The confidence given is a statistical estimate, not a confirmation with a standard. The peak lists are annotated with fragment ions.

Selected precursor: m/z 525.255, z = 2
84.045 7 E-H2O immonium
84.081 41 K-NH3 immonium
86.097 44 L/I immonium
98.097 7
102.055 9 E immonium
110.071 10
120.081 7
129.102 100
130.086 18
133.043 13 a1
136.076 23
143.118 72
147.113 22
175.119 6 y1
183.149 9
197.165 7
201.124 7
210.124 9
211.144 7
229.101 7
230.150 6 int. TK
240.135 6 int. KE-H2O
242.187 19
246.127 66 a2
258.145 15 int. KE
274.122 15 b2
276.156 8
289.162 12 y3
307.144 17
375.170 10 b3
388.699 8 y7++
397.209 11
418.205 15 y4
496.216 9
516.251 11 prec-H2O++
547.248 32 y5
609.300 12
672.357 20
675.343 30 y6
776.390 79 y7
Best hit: C(+57.02)LTKEEGGR - 99%
Mods: carbamidomethylation on C1 | Chemical formula: C41H72N14O16S | Cleavages seen: 6 of 8 | Residues whose order the peaks leave open: C1-L2

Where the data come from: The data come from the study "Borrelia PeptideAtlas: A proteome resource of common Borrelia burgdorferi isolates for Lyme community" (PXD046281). Sample source (organism): Borreliella burgdorferi. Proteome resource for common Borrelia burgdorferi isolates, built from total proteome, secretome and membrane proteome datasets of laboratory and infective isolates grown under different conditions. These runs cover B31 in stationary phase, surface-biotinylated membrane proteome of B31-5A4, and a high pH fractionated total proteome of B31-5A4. Sample details: run type: fraction series; strain: B31-5A4; extract: total proteome, high pH reversed-phase fractionation; fraction: fraction 1.